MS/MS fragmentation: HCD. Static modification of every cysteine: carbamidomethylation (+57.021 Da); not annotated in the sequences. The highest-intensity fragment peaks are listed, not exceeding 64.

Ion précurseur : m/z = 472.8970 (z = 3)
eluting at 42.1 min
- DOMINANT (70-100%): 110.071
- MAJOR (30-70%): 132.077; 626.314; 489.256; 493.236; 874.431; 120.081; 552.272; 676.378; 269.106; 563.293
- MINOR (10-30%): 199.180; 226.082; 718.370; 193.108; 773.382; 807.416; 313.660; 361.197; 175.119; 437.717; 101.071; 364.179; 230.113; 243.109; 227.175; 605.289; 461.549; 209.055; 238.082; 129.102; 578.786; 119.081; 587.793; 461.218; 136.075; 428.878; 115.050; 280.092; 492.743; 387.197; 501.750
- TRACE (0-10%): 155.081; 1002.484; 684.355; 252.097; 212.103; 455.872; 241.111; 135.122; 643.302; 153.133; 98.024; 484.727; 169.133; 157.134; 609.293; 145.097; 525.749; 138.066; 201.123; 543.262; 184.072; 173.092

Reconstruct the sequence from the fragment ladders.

The precursor appears at m/z 472.8970 with charge 3+; its neutral mass is 1415.669 Da.

The y series goes from the C-terminus, and its starting value is water plus a proton (19.018):
y1 175.119: +156.101 = R
y2 361.197: +186.078 = W
y3 489.256: +128.059 = Q
y4 626.314: +137.058 = H
y5 773.382: +147.068 = F
y6 874.431: +101.049 = T
y7 1002.484: +128.053 = Q
Gap from the last y ion to MH+: 414.19 = a gap of unknown composition

Result: [414.19 Da]QTFHQWR, incomplete where a mass is shown.

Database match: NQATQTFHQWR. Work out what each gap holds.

414.19: NQAT, 414.186 by calculation
Whole peptide: calculated 1415.669 Da, measured 1415.669.

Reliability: very high, 99%
Labelled peaks: 175.12 [y1]; 361.20 [y2]; 489.26 [y3]; 626.31 [y4]; 313.66 [y4 2+]; 773.38 [y5]; 387.20 [y5 2+]; 874.43 [y6]; 437.72 [y6 2+]; 1002.48 [y7]; 501.75 [y7 2+]; 552.27 [y8 2+]; 587.79 [y9 2+]; 243.11 [b2]; 609.29 [y4-NH3]; 492.74 [y7-H2O 2+]; 493.24 [y7-NH3 2+]; 578.79 [y9-H2O 2+]; 643.30 [y10-NH3 2+]; 226.08 [b2-NH3]; 145.10 [internal AT-CO]; 155.08 [internal AT-H2O]; 173.09 [internal AT]; 212.10 [internal TQ-H2O]; 230.11 [internal TQ]; 101.07 [immonium Q]; 110.07 [immonium H]; 120.08 [immonium F]